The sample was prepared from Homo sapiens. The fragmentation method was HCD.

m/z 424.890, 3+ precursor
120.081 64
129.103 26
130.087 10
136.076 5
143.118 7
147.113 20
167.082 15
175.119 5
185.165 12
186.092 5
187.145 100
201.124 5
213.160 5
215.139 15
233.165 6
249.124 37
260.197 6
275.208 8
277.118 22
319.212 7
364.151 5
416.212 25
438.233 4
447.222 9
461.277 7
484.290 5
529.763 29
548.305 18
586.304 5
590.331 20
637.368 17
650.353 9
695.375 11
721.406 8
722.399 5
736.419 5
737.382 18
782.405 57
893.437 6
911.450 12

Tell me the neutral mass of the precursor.
1271.648 Da = 3 × (m/z − 1.00728).

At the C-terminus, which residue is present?
K = lysine.

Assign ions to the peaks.
y1 147.113, y2 275.208, y4 461.277, y5 548.305, y6 695.375, y7 782.405, y8 911.450, y9(2+) 529.763, y10(2+) 586.304, b2 215.139, y1-H2O 129.103, y1-NH3 130.087, y8-H2O 893.437, y8-H2O(2+) 447.222, a2 187.145, int. FE-CO 249.124, int. FE 277.118, int. FES 364.151, imm F 120.081

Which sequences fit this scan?
TLFESFSGEKK
Certainty: 0.90

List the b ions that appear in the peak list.
b2.

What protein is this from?
Oncostatin-M-specific receptor subunit beta (OSMR, Q99650), residues 276 to 286.

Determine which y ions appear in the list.
y1, y2, y4, y5, y6, y7, y8, y9 and y10.

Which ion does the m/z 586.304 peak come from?
The signal at m/z 586.304 corresponds to y10(2+), namely the last 10 residues (LFESFSGEKK), charge 2+.